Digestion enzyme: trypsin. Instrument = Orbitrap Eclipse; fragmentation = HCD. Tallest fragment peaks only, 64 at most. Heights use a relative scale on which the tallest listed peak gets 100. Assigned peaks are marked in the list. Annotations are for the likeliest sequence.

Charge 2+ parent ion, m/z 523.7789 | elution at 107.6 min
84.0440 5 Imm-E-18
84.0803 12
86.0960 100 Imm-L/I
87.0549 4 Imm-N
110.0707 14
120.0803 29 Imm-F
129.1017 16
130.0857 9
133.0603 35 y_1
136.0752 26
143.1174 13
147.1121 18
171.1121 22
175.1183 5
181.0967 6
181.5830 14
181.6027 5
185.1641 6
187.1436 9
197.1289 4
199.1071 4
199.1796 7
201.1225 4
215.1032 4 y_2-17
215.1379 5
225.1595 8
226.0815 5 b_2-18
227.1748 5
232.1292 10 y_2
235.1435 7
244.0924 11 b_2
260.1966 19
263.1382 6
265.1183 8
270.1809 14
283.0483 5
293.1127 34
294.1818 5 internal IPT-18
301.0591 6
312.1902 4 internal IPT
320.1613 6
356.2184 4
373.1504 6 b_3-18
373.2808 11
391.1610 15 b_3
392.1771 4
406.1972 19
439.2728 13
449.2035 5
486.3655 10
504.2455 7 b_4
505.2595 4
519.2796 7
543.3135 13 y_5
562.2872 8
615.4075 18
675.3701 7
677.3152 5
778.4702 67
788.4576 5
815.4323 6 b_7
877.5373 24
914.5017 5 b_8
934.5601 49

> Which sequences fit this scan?
  ENFIPTIVN 0.98

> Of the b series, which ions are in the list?
b2, b3, b4, b7 and b8.